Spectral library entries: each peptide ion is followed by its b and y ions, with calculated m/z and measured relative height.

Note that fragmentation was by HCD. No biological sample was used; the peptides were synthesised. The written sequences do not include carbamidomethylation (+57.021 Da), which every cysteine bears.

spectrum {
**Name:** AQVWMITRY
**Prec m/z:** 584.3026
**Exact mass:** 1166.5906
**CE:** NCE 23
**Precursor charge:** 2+
Product m/z | Abund | ion
:--- | :--- | :---
182.081 | 3.0 | y1
200.103 | 82.0 | b2
299.171 | 44.0 | b3
338.182 | 6.0 | y2
435.221 | 2.0 | y6++
439.230 | 14.0 | y3
484.755 | 17.0 | y7++
485.251 | 18.0 | b4
493.766 | 18.0 | b8++
548.784 | 3.0 | y8++
552.314 | 22.0 | y4
616.291 | 8.0 | b5
683.354 | 41.0 | y5
729.375 | 4.0 | b6
830.423 | 1.0 | b7
869.434 | 100.0 | y6
968.502 | 81.0 | y7
986.524 | 3.0 | b8
}

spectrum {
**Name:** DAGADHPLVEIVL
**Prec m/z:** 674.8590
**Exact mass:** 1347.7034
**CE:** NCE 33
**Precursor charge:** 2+
Product m/z | Abund | ion
:--- | :--- | :---
132.102 | 14.0 | y1
187.071 | 8.0 | b2
231.170 | 46.0 | y2
244.093 | 4.0 | b3
315.130 | 2.0 | b4
389.180 | 1.0 | b8++
438.714 | 5.0 | b9++
503.235 | 17.0 | b10++
559.777 | 2.0 | b11++
567.216 | 22.0 | b6
664.269 | 3.0 | b7
777.353 | 10.0 | b8
876.421 | 19.0 | b9
1005.464 | 100.0 | b10
1118.548 | 55.0 | b11
1217.616 | 5.0 | b12
}

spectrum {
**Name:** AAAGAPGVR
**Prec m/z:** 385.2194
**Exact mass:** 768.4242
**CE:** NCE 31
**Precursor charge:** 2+
Product m/z | Abund | ion
:--- | :--- | :---
143.081 | 60.0 | b2
175.119 | 19.0 | y1
214.119 | 5.0 | b3
214.634 | 35.0 | y4++
250.153 | 4.0 | y5++
271.140 | 16.0 | b4
274.187 | 3.0 | y2
314.182 | 6.0 | y7++
331.209 | 8.0 | y3
342.177 | 1.0 | b5
428.262 | 100.0 | y4
499.299 | 13.0 | y5
556.320 | 76.0 | y6
627.357 | 86.0 | y7
698.394 | 6.0 | y8
}

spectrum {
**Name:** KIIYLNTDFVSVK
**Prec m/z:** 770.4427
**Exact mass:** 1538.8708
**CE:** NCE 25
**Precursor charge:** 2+
Product m/z | Abund | ion
:--- | :--- | :---
147.113 | 17.0 | y1
242.186 | 34.0 | b2
246.181 | 10.0 | y2
333.213 | 28.0 | y3
355.270 | 44.0 | b3
432.282 | 8.0 | y4
518.334 | 24.0 | b4
579.350 | 26.0 | y5
593.311 | 3.0 | y10++
631.418 | 31.0 | b5
647.856 | 4.0 | b11++
649.853 | 7.0 | y11++
694.377 | 8.0 | y6
697.390 | 1.0 | b12++
706.395 | 5.0 | y12++
745.461 | 5.0 | b6
795.425 | 17.0 | y7
846.508 | 4.0 | b7
909.468 | 58.0 | y8
961.535 | 16.0 | b8
1022.552 | 54.0 | y9
1108.604 | 8.0 | b9
1185.615 | 90.0 | y10
1207.672 | 14.0 | b10
1294.704 | 8.0 | b11
1298.699 | 100.0 | y11
1393.773 | 8.0 | b12
1411.783 | 26.0 | y12
}